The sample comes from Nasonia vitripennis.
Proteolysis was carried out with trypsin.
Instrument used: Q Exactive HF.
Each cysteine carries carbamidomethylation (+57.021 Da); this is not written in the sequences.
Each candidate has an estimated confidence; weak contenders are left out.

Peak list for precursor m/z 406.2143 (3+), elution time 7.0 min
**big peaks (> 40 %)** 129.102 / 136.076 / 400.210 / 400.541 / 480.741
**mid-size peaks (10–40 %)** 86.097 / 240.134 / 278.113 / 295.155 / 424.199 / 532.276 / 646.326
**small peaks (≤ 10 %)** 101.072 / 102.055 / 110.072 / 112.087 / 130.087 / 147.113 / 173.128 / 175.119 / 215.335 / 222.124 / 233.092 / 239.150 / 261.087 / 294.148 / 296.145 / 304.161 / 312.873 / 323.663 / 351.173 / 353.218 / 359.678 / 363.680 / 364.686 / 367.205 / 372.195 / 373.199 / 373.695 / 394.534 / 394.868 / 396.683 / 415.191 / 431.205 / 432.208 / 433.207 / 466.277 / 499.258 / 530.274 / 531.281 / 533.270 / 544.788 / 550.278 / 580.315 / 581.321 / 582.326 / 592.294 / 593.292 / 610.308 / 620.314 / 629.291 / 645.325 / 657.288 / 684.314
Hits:
  QKLEEERER - 98%
PTMs: none; Monoisotopic mass: 1215.6208 Da; Precursor error: +0.3 ppm; Matched intensity: 48%; Cleavages seen: 7 of 8
Explained peaks:
86.097	imm. L/I
101.072	a(1)+
102.055	imm. E
112.087	imm. R-NH3
175.119	y(1)+
222.124	y(3)-NH3++
239.150	b(2)-H2O+
240.134	b(2)-NH3+
295.155	y(4)++
304.161	y(2)+
353.218	b(3)-NH3+
359.678	y(5)++
400.210	precursor-H2O+++
400.541	precursor-NH3+++
415.191	y(6)-H2O++
424.199	y(6)++
480.741	y(7)++
544.788	y(8)++